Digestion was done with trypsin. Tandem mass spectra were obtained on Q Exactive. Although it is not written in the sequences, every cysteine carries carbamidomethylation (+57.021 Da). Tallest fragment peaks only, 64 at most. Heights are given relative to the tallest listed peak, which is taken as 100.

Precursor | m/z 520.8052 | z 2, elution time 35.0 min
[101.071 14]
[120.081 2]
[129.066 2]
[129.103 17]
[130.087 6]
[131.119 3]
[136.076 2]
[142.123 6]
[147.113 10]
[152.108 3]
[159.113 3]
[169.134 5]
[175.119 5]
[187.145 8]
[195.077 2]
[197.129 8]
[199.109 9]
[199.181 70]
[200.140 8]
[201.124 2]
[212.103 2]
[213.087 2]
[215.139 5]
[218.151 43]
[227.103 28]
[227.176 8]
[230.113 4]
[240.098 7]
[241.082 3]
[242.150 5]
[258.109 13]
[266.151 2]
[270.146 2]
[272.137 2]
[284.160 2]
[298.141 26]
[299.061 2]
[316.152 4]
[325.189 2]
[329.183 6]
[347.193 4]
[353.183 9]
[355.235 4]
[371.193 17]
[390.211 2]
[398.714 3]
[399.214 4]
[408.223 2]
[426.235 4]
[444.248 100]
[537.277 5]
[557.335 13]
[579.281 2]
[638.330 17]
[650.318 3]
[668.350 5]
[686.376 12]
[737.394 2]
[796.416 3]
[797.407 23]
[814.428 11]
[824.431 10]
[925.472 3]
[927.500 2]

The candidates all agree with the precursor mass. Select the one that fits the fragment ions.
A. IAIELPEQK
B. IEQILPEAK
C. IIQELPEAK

C, that is, IIQELPEAK. Series b and y, matched ions: 2 for A, 7 for B and 9 for C.

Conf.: firm
Fragment matches: 101.071 = Q immonium, 129.103 = y1-H2O+, 130.087 = y1-NH3+, 147.113 = y1+, 199.109 = int(PE-CO), 199.181 = a2+, 200.140 = y2-H2O+, 201.124 = y2-NH3+, 218.151 = y2+, 227.103 = int(PE), 227.176 = b2+, 230.113 = int(QE-CO), 240.098 = int(QE-H2O), 242.150 = int(IQ), 258.109 = int(QE), 298.141 = int(PEA), 329.183 = y3-H2O+, 347.193 = y3+, 353.183 = int(IQE-H2O), 355.235 = b3+, 371.193 = int(IQE), 398.714 = y7-H2O++, 426.235 = y4-H2O+, 444.248 = y4+, 557.335 = y5+, 686.376 = y6+, 796.416 = y7-H2O+, 797.407 = y7-NH3+, 814.428 = y7+